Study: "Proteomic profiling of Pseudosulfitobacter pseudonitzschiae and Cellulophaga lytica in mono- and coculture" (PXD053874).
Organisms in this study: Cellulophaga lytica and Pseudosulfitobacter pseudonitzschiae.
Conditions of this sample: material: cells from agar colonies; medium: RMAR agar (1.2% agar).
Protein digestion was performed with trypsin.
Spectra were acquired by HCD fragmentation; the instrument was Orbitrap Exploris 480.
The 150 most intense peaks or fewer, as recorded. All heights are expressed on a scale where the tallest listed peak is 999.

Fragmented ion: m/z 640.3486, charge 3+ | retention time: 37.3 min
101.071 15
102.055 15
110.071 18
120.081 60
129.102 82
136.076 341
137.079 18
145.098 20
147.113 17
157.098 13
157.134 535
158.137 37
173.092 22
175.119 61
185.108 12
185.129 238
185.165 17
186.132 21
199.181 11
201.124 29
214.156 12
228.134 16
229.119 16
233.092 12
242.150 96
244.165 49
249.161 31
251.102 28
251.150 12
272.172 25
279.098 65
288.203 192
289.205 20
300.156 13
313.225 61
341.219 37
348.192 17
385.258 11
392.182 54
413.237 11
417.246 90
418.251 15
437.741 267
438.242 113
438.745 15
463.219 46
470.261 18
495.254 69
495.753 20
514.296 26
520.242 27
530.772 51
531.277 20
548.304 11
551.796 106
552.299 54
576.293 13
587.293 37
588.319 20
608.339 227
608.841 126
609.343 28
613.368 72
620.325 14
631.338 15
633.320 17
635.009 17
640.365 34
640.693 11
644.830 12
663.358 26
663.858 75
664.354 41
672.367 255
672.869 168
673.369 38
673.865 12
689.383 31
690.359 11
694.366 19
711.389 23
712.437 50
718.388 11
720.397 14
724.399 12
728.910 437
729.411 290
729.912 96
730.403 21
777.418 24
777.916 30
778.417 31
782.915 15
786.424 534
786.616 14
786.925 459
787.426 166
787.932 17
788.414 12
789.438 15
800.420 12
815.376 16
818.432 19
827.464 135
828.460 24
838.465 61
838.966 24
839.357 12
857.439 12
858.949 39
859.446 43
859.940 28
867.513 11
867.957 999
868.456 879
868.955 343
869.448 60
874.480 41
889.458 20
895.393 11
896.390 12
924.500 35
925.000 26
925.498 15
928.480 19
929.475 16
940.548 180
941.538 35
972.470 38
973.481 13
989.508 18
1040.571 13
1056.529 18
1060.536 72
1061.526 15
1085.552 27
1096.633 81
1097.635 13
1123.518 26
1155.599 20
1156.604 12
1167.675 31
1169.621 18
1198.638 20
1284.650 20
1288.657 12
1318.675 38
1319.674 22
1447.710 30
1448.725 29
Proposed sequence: ALYDLQLIDSRVDEIR
Certainty: confident, 99%
Next best: none
Modifications: none; Formula: C84H139N23O28; Calculated mass: 1918.0160 Da; Error: +4.2 ppm; Explained intensity: 77%; Bonds covered: 13 of 15; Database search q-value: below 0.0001; Protein match: C4-type zinc ribbon domain-containing protein (Celly_0593, F0RAN5); Location: 15-30
Interpreted peaks: 101.071 -> imm(Q) | 102.055 -> imm(E) | 136.076 -> imm(Y) | 137.079 -> imm(Y) iso1 | 157.134 -> a2+ | 158.137 -> a2+ iso1 | 175.119 -> y1+ | 185.129 -> b2+ | 186.132 -> b2+ iso1 | 201.124 -> int(DL-CO) | 229.119 -> int(DL) | 251.102 -> int(YD-CO) | 279.098 -> int(YD) | 288.203 -> y2+ | 289.205 -> y2+ iso1 | 348.192 -> b3+ | 392.182 -> int(LYD) | 417.246 -> y3+ | 418.251 -> y3+ iso1 | 437.741 -> y7++ | 438.242 -> y7++ iso1 | 438.745 -> y7++ iso2 | 463.219 -> b4+ | 470.261 -> int(DLQL) | 495.254 -> y8++ | 495.753 -> y8++ iso1 | 520.242 -> int(YDLQ) | 551.796 -> y9++ | 552.299 -> y9++ iso1 | 608.339 -> y10++ | 608.841 -> y10++ iso1 | 609.343 -> y10++ iso2 | 631.338 -> y5+ | 663.358 -> y11-H2O++ | 663.858 -> y11-NH3++ | 664.354 -> y11-NH3++ iso1 | 672.367 -> y11++ | 672.869 -> y11++ iso1 | 673.369 -> y11++ iso2 | 673.865 -> y11++ iso3 | 720.397 -> y12-NH3++ | 728.910 -> y12++ | 729.411 -> y12++ iso1 | 729.912 -> y12++ iso2 | 777.418 -> y13-H2O++ | 777.916 -> y13-NH3++ | 778.417 -> y13-NH3++ iso1 | 786.424 -> y13++ | 786.925 -> y13++ iso1 | 787.426 -> y13++ iso2 | 787.932 -> y13++ iso3 | 800.420 -> b7-NH3+ | 858.949 -> y14-H2O++ | 859.446 -> y14-H2O++ iso1 | 867.957 -> y14++ | 868.456 -> y14++ iso1 | 868.955 -> y14++ iso2 | 874.480 -> y7+ | 924.500 -> y15++ | 925.000 -> y15++ iso1 | 925.498 -> y15++ iso2 | 972.470 -> y8-NH3+ | 973.481 -> y8-NH3+ iso1 | 989.508 -> y8+ | 1085.552 -> y9-NH3+ | 1198.638 -> y10-NH3+
Probable second peptide in the scan: IAGVLDVVEIPR/2 at m/z 640.88, with 242.150 -> b3+ | 272.172 -> y2+ | 341.219 -> b4+ | 385.258 -> y3+ | 514.296 -> y4+ | 613.368 -> y5+ | 712.437 -> y6+ | 827.464 -> y7+ | 940.548 -> y8+ | 1096.633 -> y10+ | 1167.675 -> y11+